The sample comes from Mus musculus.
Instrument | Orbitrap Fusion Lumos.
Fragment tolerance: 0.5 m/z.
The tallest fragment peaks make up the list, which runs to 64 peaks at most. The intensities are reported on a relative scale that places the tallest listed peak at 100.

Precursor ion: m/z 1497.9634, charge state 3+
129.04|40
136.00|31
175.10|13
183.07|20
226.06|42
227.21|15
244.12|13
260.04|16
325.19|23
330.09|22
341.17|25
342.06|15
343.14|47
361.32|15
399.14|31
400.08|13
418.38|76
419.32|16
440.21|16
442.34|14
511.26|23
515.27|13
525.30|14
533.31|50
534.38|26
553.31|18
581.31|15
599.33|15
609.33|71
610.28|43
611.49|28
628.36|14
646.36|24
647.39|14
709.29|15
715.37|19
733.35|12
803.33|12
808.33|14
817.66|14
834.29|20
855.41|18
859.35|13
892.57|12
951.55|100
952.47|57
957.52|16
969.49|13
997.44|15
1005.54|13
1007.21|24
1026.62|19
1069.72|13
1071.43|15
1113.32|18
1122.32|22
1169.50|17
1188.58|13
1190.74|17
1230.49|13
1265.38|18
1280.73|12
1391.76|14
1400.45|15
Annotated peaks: none made
Peptide: no peptide assigned
Measured neutral mass: 4490.868 Da